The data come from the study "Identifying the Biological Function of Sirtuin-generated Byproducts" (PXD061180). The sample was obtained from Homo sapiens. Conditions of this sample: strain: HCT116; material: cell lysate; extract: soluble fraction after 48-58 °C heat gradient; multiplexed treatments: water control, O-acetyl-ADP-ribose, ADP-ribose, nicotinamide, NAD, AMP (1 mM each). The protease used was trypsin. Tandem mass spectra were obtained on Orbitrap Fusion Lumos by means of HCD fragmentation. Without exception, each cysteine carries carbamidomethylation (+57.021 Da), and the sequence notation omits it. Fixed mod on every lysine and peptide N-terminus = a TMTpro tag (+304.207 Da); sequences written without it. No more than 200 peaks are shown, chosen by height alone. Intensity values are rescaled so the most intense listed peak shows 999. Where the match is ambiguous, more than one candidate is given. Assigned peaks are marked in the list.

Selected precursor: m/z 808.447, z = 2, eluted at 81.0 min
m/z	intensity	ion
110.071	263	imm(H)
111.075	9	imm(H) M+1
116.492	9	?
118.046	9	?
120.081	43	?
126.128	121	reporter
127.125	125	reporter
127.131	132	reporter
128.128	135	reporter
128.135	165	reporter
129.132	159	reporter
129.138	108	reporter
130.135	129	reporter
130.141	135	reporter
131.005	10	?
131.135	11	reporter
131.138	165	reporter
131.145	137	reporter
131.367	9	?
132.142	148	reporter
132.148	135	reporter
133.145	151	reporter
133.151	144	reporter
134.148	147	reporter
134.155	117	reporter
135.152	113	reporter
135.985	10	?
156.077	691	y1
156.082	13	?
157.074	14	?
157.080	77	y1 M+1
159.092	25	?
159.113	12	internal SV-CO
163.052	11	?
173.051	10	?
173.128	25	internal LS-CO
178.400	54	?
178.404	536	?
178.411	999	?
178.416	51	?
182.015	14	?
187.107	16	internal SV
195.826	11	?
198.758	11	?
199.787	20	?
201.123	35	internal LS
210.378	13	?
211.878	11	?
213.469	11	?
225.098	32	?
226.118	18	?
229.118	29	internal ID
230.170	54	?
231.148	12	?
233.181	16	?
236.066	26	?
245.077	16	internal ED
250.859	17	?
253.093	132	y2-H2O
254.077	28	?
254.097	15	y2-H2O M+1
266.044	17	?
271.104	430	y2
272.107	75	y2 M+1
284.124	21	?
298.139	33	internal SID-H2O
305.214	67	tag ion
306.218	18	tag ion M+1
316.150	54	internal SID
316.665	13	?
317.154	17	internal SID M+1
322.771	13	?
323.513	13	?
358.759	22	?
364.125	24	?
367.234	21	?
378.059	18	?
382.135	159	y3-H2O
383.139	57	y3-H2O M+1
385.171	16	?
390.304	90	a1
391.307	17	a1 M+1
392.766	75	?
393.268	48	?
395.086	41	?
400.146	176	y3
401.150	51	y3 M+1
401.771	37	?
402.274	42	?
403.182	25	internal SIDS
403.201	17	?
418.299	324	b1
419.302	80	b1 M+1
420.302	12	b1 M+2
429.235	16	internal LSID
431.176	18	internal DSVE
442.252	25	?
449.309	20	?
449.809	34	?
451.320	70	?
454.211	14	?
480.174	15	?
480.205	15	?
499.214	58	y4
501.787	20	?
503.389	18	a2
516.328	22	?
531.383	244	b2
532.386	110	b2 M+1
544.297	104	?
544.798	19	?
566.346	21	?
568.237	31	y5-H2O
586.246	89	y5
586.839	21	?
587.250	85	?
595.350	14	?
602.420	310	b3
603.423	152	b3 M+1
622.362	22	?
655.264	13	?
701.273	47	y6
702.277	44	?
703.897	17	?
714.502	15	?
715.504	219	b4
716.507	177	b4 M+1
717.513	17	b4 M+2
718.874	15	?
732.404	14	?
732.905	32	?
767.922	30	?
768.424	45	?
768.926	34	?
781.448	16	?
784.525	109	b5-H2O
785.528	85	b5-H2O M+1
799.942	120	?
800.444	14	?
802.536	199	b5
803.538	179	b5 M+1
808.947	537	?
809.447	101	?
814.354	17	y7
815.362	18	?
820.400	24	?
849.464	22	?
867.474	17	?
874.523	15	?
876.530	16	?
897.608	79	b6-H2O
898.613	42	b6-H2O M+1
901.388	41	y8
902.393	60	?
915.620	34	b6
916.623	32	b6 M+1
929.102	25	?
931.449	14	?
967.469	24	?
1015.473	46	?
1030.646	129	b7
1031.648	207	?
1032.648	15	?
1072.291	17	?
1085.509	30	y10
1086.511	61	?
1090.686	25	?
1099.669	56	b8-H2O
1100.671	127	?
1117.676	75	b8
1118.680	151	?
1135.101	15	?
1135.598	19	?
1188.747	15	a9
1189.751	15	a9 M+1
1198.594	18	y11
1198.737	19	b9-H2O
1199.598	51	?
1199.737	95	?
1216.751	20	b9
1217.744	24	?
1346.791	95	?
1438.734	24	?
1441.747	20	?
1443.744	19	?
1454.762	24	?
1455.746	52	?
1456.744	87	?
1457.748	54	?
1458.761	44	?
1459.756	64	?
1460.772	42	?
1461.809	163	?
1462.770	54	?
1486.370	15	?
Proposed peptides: {"LIALSIDSVEDH": "99%"}
Molecular formula: C65[13C]7H119N15[15N]2O24 | Explained intensity: 58% | Cleavages seen: 11 of 11 | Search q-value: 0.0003 | Source protein: Peroxiredoxin-6 (PRDX6, P30041) | Location: 68-79 | Species: Homo sapiens | Specificity: one end was not made by the enzyme | Stretches of unproven order: none